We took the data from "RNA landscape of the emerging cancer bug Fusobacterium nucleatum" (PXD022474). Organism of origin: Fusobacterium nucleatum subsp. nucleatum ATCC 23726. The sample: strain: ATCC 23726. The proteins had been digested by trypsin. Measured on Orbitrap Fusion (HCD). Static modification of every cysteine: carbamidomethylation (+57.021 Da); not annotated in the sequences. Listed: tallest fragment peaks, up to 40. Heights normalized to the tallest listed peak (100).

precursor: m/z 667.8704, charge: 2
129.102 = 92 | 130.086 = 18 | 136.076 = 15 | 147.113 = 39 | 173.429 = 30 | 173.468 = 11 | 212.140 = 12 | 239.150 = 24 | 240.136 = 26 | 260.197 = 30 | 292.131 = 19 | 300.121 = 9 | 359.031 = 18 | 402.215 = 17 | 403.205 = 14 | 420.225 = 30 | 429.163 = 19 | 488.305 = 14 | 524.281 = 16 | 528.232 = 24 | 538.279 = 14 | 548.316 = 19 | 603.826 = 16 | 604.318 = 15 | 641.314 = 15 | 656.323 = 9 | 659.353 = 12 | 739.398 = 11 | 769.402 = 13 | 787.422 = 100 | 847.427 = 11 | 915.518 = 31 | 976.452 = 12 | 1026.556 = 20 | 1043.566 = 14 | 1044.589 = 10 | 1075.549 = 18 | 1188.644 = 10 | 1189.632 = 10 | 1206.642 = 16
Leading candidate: KYQKPSDEVLK
Assignment confidence: confident
Runners-up: none
Modified residues: none; Calculated monoisotopic mass: 1333.7242 Da; Share of listed intensity explained: 77%; From protein: Multifunctional fusion protein (msrB, D5RDT2); Location: 349-359; Organism: Fusobacterium nucleatum; Order not fixed by the main ion series: P5-D7, E8-V9
Annotated peaks:
- y1, 147.11
- y2, 260.20
- y4, 488.31
- y7, 787.42
- y8, 915.52
- y9, 1043.57
- y10, 1206.64
- y10^2, 603.83
- b3, 420.23
- b4, 548.32
- b7, 847.43
- b9, 1075.55
- b9^2, 538.28
- b10, 1188.64
- y1-18, 129.10
- y1-17, 130.09
- y7-18, 769.40
- y9-17, 1026.56
- y10-17, 1189.63
- b3-18, 402.22
- b3-17, 403.21
- prec-17^2, 659.35
- internal YQ, 292.13
- internal PSD, 300.12
- internal PSDE, 429.16
- internal PSDEV, 528.23
- internal PSDEVL, 641.31
- immonium Y, 136.08